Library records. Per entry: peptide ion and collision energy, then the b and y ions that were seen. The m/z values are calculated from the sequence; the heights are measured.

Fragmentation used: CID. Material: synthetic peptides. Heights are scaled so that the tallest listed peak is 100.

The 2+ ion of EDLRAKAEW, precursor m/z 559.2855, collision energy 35
205.097 [5] [y_1]
392.719 [1] [b_7(2+)]
437.251 [100] [y_7(2+)]
457.241 [9] [b_8(2+)]
494.764 [5] [y_8(2+)]
514.262 [2] [b_4]
533.272 [1] [y_4]
585.299 [2] [b_5]
604.309 [2] [y_5]
713.394 [7] [b_6]
784.431 [4] [b_7]
913.474 [6] [b_8]

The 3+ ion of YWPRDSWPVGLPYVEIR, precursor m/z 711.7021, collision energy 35
258.661 [1] [y_4(2+)]
288.203 [4] [y_2]
340.192 [2] [y_5(2+)]
350.150 [7] [b_2]
359.669 [2] [b_5(2+)]
388.719 [15] [y_6(2+)]
403.185 [1] [b_6(2+)]
417.246 [3] [y_3]
445.261 [4] [y_7(2+)]
447.203 [6] [b_3]
473.771 [2] [y_8(2+)]
496.225 [8] [b_7(2+)]
516.314 [7] [y_4]
523.306 [3] [y_9(2+)]
544.751 [5] [b_8(2+)]
571.832 [29] [y_10(2+)]
594.285 [24] [b_9(2+)]
603.304 [5] [b_4]
622.796 [13] [b_10(2+)]
664.872 [5] [y_11(2+)]
679.377 [100] [y_5]
718.331 [2] [b_5]
765.901 [3] [y_13(2+)]
776.430 [71] [y_6]
805.363 [6] [b_6]
809.396 [4] [b_13(2+)]
843.952 [6] [y_14(2+)]
858.930 [5] [b_14(2+)]
889.514 [7] [y_7]
892.478 [48] [y_15(2+)]
923.452 [5] [b_15(2+)]
946.536 [27] [y_8]
985.518 [3] [y_16(2+)]
991.442 [16] [b_7]
1045.604 [4] [y_9]
1088.495 [1] [b_8]
1142.657 [4] [y_10]
1187.563 [3] [b_9]
1244.585 [3] [b_10]
1357.669 [5] [b_11]

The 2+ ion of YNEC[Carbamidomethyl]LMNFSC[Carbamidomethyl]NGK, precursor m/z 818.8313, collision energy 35
278.114 [11] [b_2]
318.177 [9] [y_3]
407.156 [13] [b_3]
413.679 [1] [y_7(2+)]
478.208 [23] [y_4]
479.199 [4] [y_8(2+)]
565.240 [98] [y_5]
567.187 [10] [b_4]
615.757 [3] [y_10(2+)]
680.271 [44] [b_5]
712.308 [58] [y_6]
737.300 [8] [y_12(2+)]
811.311 [4] [b_6]
826.351 [65] [y_7]
925.354 [17] [b_7]
957.392 [100] [y_8]
1070.476 [38] [y_9]
1072.423 [24] [b_8]
1159.455 [8] [b_9]
1230.506 [43] [y_10]
1319.485 [6] [b_10]
1359.549 [27] [y_11]
1433.528 [6] [b_11]
1473.592 [3] [y_12]
1490.550 [4] [b_12]

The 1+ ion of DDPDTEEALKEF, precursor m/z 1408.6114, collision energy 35
423.224 [5] [y_3]
443.141 [9] [b_4]
536.308 [14] [y_4]
544.189 [10] [b_5]
607.345 [14] [y_5]
673.231 [7] [b_6]
736.388 [9] [y_6]
802.274 [22] [b_7]
865.430 [3] [y_7]
873.311 [55] [b_8]
966.478 [31] [y_8]
986.395 [86] [b_9]
1114.490 [3] [b_10]
1178.558 [100] [y_10]
1243.532 [38] [b_11]
1293.584 [9] [y_11]

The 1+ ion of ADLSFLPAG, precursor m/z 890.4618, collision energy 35
357.213 [4] [y_4]
504.282 [1] [y_5]
534.256 [6] [b_5]
647.340 [100] [b_6]
744.393 [3] [b_7]
815.430 [12] [b_8]

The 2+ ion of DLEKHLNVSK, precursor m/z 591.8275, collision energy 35
229.118 [19] [b_2]
234.145 [14] [y_2]
333.213 [10] [y_3]
349.203 [10] [y_6(2+)]
358.161 [14] [b_3]
413.251 [14] [y_7(2+)]
425.725 [5] [b_7(2+)]
447.256 [24] [y_4]
475.259 [10] [b_8(2+)]
477.772 [19] [y_8(2+)]
486.256 [10] [b_4]
518.775 [33] [b_9(2+)]
534.314 [81] [y_9(2+)]
560.340 [62] [y_5]
623.315 [10] [b_5]
697.399 [100] [y_6]
736.399 [19] [b_6]
825.494 [29] [y_7]
850.442 [10] [b_7]
949.510 [29] [b_8]
954.537 [10] [y_8]
1036.542 [57] [b_9]

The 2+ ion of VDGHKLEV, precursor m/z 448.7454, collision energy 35
205.095 [2] [b_4(2+)]
215.103 [18] [b_2]
244.658 [2] [y_4(2+)]
247.129 [4] [y_2]
272.124 [3] [b_3]
313.187 [4] [y_5(2+)]
325.685 [3] [b_6(2+)]
341.698 [96] [y_6(2+)]
360.213 [2] [y_3]
390.206 [95] [b_7(2+)]
399.211 [100] [y_7(2+)]
409.183 [20] [b_4]
488.308 [12] [y_4]
537.278 [6] [b_5]
625.367 [6] [y_5]
650.362 [13] [b_6]
682.388 [45] [y_6]
779.405 [18] [b_7]
797.415 [14] [y_7]